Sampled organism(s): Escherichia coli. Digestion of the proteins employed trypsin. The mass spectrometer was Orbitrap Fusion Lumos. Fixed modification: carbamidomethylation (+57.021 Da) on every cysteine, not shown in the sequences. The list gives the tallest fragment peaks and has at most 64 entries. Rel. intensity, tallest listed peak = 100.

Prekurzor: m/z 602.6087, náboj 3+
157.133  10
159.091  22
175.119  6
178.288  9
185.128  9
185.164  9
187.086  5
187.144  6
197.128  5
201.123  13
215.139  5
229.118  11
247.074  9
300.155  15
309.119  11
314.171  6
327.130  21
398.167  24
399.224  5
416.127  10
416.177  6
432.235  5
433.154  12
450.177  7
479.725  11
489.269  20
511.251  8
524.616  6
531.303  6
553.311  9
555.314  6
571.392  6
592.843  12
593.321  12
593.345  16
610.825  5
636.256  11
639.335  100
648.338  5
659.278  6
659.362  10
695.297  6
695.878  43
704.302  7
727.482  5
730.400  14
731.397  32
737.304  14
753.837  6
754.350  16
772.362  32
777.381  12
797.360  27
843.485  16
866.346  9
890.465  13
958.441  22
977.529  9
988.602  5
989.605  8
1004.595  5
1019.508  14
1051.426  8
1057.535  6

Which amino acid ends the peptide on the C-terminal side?
Arginine, symbol R.

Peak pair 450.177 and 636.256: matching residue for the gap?
Measured gap 186.079 versus residue mass 186.079: a match to tryptophan (W).

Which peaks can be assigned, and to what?
159.091 immonium W, 175.119 y1, 201.123 a2, 229.118 b2, 300.155 b3, 399.224 b4, 433.154 y3-17, 450.177 y3, 555.314 b6, 636.256 y4, 695.297 y13-18^2, 704.302 y13^2, 737.304 y5, 753.837 y14^2, 866.346 y6, 1051.426 y9

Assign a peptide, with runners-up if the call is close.
DLAVGVAEGGAETWCDR - 99%

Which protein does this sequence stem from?
4-alpha-glucanotransferase (malQ, P15977), residues 374 to 390.